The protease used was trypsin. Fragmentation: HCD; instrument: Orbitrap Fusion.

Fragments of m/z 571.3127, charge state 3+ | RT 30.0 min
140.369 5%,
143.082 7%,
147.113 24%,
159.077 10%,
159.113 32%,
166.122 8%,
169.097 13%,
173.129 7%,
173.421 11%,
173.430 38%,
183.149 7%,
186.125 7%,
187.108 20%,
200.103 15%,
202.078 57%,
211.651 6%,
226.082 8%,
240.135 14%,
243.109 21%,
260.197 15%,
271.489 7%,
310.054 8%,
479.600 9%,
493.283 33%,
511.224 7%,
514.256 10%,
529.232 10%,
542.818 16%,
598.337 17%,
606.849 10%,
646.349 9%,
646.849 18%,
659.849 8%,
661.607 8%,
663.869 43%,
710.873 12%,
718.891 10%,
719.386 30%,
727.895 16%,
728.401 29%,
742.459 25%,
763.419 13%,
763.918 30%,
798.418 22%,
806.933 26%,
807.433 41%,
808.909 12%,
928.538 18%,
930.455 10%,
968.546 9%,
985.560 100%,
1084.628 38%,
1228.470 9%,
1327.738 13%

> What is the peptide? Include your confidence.
VSAQNQVGWGRPATLK, 0.99

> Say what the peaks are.
y1 (147.11), int. SA (159.08), a2 (159.11), b2-H2O (169.10), b2 (187.11), int. AQ (200.10), b3-H2O (240.14), int. QN (243.11), y2 (260.20), y9 2+ (493.28), y10 2+ (542.82), y11-NH3 2+ (598.34), y11 2+ (606.85), y12 2+ (663.87), y13-H2O 2+ (718.89), y13-NH3 2+ (719.39), y13 2+ (727.90), y7 (742.46), y14 2+ (763.42), y15-NH3 2+ (798.42), y15 2+ (806.93), y15 2+ 13C (807.43), y8 (928.54), y9 (985.56), y10 (1084.63)

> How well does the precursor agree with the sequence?
That is an error of -0.2 ppm, since the calculated m/z is 571.3128.